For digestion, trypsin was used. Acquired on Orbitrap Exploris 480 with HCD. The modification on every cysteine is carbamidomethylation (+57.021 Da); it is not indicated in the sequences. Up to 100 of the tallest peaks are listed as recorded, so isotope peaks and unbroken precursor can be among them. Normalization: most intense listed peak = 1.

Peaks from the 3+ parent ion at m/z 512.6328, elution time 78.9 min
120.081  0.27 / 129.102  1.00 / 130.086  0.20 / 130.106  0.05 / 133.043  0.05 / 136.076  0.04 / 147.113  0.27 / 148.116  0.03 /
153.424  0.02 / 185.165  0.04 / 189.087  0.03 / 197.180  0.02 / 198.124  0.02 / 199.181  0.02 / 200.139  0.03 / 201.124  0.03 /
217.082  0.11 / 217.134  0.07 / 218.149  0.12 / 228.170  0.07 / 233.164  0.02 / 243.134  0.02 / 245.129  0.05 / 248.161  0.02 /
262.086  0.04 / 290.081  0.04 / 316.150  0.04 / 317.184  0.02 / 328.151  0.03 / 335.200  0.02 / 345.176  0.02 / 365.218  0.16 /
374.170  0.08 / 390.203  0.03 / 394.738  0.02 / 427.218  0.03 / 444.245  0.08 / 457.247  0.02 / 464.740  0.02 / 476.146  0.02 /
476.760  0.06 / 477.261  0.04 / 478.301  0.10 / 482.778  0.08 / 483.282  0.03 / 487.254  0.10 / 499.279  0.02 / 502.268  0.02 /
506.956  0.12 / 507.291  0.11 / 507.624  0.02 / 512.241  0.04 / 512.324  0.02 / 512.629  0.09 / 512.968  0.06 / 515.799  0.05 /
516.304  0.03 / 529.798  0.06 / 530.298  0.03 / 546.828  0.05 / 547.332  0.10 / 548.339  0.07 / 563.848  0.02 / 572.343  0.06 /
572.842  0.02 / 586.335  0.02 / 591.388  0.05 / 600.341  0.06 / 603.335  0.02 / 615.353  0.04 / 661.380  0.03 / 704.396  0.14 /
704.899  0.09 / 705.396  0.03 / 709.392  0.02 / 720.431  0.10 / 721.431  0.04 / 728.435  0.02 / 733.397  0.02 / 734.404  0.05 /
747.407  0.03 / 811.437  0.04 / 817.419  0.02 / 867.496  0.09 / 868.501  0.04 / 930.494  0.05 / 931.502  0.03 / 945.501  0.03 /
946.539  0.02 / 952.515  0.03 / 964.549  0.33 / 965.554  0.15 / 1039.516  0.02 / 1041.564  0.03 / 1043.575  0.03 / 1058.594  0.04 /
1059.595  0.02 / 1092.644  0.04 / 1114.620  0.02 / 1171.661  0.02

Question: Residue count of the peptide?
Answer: The peptide has 13 residues.

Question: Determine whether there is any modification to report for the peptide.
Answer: No modification to report.

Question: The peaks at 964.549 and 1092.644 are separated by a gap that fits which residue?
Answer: The residue matching the gap of 128.095 is lysine (K), residue mass 128.095.

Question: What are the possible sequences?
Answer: KSEVKPFEIIFAK, 99%

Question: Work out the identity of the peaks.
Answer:
- 129.102: y1-H2O
- 964.549: y8
- 147.113: y1
- 120.081: imm(F)
- 130.086: y1-NH3
- 365.218: y3
- 965.554: y8 iso1
- 704.396: y12^2+
- 218.149: y2
- 506.956: parent-NH3^3+
- 507.291: parent-NH3^3+ iso1
- 217.082: int SE
- 478.301: y4
- 720.431: y6
- 487.254: int PFEI
- 512.629: parent^3+
- 704.899: y12^2+ iso1
- 867.496: y7
- 374.170: int PFE
- 482.778: y8^2+
- 444.245: b4
- 228.170: int VK
- 217.134: int PF-CO
- 529.798: b9^2+
- 512.968: parent^3+ iso1
- 572.343: b5
- 600.341: int PFEII
- 591.388: y5
- 546.828: y9^2+
- 130.106: y1-H2O iso1
- 245.129: int PF
- 316.150: int SEV
- 721.431: y6 iso1
- 1058.594: b9
- 1092.644: y9
- 868.501: y7 iso1
- 427.218: b4-NH3
- 189.087: int SE-CO
- 201.124: y2-NH3
- 530.298: b9^2+ iso1
- 328.151: b3-NH3
- 705.396: y12^2+ iso2
- 1041.564: b9-NH3
- 747.407: int PFEIIF
- 200.139: y2-H2O
- 945.501: b8
- 483.282: y8^2+ iso1
- 390.203: int FEI
- 148.116: y1 iso1
- 198.124: b2-H2O
- 345.176: b3
- 335.200: b6^2+
- 502.268: int KPFE
- 1171.661: b10
- 1059.595: b9 iso1
- 507.624: parent-NH3^3+ iso2
- 586.335: b10^2+
- 243.134: int EI
- 946.539: y8-H2O
- 464.740: b8-NH3^2+
- 317.184: a3